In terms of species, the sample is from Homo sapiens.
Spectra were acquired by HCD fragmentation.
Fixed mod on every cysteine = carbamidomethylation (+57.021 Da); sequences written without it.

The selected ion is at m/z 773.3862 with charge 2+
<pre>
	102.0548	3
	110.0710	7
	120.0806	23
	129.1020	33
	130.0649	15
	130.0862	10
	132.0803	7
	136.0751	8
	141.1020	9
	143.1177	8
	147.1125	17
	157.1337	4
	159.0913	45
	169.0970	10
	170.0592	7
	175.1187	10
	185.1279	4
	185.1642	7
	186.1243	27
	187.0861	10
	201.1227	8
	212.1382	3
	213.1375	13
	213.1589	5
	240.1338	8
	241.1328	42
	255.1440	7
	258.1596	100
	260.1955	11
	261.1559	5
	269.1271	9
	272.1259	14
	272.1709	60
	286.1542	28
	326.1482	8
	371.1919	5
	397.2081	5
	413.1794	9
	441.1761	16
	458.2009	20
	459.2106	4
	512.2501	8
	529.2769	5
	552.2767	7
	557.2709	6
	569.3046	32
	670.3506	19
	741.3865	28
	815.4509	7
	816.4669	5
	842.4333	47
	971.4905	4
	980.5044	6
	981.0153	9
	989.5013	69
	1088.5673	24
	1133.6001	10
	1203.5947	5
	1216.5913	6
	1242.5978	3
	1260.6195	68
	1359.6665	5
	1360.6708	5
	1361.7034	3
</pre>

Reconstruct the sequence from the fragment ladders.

Taking the precursor at m/z 773.3862 with its charge of 2+, we get a neutral mass of 1544.758 Da.

y-ion series, C-terminus onward, starting at 19.018 (water plus a proton):
y1 175.1187: +156.1009 = R
y2 272.1709: +97.0522 = P
y(n) 569.3046: +297.1337 = residues left unassigned
y(n) 670.3506: +101.0460 = T
y(n) 741.3865: +71.0359 = A
y(n) 842.4333: +101.0468 = T
y(n) 989.5013: +147.0680 = F
y(n) 1088.5673: +99.0660 = V
y(n) 1203.5947: +115.0274 = D
y(n) 1260.6195: +57.0248 = G
From the end of the y ladder to the whole peptide (MH+): 285.15 = a gap consistent with E + R, or V + W

Series: b; read from: N-terminus; start: a proton (1.007):
b2 286.1542: +285.1469 = a gap consistent with E + R, or V + W
b4 458.2009: +172.0467 = a gap consistent with D + G
b5 557.2709: +99.0700 = V

So far the sequence reads [gap 285.1469]GDVFTAT[gap 297.1337]PR, with masses in place of the unread parts.

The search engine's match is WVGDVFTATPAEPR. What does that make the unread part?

285.1469 = WV (calculated 285.148)
297.1337 = PAE (calculated 297.132)
Peptide mass: 1544.762 Da (calculated).

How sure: 99%
Ions assigned:
258.1596  a2
989.5013  y9
1260.6195  y12
272.1709  y2
842.4333  y8
159.0913  W immonium
569.3046  y5
286.1542  b2
741.3865  y7
1088.5673  y10
120.0806  F immonium
458.2009  b4
670.3506  y6
169.0970  int. PA
175.1187  y1
141.1020  int. PA-CO
255.1440  y2-NH3
552.2767  y5-NH3
557.2709  b5
1203.5947  y11
529.2769  a5
371.1919  int. VGDV
971.4905  y9-H2O
1242.5978  y12-H2O
102.0548  E immonium